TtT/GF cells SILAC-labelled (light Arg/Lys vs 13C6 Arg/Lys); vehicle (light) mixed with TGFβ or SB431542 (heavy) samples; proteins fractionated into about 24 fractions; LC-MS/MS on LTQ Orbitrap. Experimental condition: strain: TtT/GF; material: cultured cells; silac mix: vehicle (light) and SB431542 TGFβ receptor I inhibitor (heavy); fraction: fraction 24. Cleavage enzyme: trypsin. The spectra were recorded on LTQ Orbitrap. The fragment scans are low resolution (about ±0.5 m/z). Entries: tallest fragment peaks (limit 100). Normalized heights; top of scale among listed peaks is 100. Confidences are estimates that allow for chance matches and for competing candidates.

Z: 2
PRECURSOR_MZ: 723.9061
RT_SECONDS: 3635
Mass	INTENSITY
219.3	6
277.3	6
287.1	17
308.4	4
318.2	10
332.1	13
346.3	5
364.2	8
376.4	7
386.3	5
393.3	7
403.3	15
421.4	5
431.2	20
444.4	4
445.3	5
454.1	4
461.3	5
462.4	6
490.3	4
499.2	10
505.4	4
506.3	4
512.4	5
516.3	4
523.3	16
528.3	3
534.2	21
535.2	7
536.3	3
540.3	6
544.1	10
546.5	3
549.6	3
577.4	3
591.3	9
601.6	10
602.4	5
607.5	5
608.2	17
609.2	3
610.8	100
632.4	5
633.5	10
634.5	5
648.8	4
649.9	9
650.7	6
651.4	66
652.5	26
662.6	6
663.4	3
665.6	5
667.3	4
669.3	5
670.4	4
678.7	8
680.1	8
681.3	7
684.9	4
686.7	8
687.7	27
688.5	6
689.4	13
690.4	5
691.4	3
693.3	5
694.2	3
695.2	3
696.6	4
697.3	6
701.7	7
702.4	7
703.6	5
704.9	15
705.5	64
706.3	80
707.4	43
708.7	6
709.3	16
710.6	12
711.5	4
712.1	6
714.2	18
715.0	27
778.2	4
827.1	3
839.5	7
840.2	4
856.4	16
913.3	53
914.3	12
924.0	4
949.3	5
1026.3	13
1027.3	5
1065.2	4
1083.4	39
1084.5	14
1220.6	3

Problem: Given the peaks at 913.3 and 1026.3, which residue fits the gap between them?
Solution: The residue mass of leucine or isoleucine (L/I) is 113.1, which matches the gap of 113.0.

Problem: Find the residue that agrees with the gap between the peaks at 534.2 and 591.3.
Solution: Subtraction gives 57.1, which matches the residue mass of glycine (G) (57.0).

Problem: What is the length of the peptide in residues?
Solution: 13 residues in total.

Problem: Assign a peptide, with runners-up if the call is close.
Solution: ILHGLGFTPAMQR(+6)
Estimated probability: 0.99

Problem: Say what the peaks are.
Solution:
| m/z | ion |
|---|---|
| 608.2 | y5 |
| 709.3 | y6 |
| 856.4 | y7 |
| 913.3 | y8 |
| 1026.3 | y9 |
| 1083.4 | y10 |
| 610.8 | y11^2 |
| 667.3 | y12^2 |
| 364.2 | b3 |
| 534.2 | b5 |
| 591.3 | b6 |
| 601.6 | y11-18^2 |
| 516.3 | b5-18 |
| 715.0 | precursor-18^2 |
| 535.2 | b5 iso1 |
| 609.2 | y5 iso1 |
| 914.3 | y8 iso1 |
| 1027.3 | y9 iso1 |
| 1084.5 | y10 iso1 |

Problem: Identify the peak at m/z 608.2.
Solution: At m/z 608.2 the ion is y5, which denotes the last 5 residues (PAMQR), charge 1+.